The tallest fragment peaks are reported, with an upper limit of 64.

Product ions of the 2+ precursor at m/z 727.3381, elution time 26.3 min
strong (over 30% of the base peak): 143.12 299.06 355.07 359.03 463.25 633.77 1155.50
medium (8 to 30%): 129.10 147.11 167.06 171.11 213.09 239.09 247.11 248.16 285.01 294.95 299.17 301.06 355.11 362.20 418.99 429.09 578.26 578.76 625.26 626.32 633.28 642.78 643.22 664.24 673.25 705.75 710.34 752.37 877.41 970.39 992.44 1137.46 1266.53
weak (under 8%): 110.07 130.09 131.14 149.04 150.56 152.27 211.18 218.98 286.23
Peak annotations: y1 (147.11), y2 (248.16), y3 (362.20), y4 (463.25), y5 (626.32), y7 (877.41), y8 (992.44), y9 (1155.50), y9 2+ (578.26), b2 (171.11), b3 (299.17), y1-H2O (129.10), y1-NH3 (130.09), y10-NH3 (1266.53), y10-H2O 2+ (633.28), y10-NH3 2+ (633.77), a2 (143.12), immonium H (110.07), y9 2+ iso1 (578.76)
Sequences that fit:
- AVQYDNHYTNTK: high
Modifications: none | Molecular formula: C63H92N18O22 | Share of listed intensity explained: 49% | Protein: tRNA-dihydrouridine(20) synthase [NAD(P)+]-like (DUS2, Q9NX74) | Position in protein: 271-282 | Species: Homo sapiens | Neutral mass: 1452.662 Da

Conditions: In terms of species, the sample is from Homo sapiens. Tandem mass spectra were obtained by HCD.